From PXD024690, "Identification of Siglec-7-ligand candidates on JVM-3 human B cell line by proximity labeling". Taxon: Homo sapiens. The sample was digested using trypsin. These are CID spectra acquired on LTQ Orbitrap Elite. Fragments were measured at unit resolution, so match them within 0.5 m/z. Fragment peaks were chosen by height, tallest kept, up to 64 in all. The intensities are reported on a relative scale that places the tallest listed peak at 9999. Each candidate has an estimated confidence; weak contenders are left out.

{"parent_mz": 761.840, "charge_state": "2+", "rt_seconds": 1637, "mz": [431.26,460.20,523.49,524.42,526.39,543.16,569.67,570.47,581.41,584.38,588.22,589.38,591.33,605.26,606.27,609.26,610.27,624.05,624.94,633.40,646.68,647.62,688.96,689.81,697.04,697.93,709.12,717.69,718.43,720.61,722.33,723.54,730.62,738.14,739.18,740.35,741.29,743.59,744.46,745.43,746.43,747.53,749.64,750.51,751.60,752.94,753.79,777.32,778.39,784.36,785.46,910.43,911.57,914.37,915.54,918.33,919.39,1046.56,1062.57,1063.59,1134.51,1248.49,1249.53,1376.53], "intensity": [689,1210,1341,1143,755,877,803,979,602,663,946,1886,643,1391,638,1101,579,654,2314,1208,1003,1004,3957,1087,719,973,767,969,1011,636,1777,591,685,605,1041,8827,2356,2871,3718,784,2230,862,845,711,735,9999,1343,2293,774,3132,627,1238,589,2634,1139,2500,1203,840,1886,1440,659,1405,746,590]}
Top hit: (+27.99)-NLESHHGDQMAQK
Confidence in the match: 85%
Molecular formula: C61H95N21O23S | Monoisotopic mass: 1521.6630 Da | Matched intensity: 41% | Bond coverage: 8 of 12 | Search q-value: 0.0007 | Protein: Low affinity immunoglobulin epsilon Fc receptor (FCER2, P06734) | Protein positions: 70-82 | Neutral mass: 1521.665 Da | Residues the ladder does not order: N1-E3, G7-D8, Q9-M10
Interpreted peaks:
  605.26 y5
  777.32 y7
  914.37 y8
  526.39 y9^2
  569.67 y10^2
  609.26 b5
  746.43 b6
  918.33 b8
  589.38 b10^2
  1248.49 b11
  1376.53 b12
  688.96 b12^2
  460.20 y4-NH3
  588.22 y5-NH3
  591.33 b5-H2O
  752.94 prec-H2O^2
  606.27 y5 13C
  610.27 b5 13C
  747.53 b6 13C
  778.39 y7 13C
  915.54 y8 13C
  919.39 b8 13C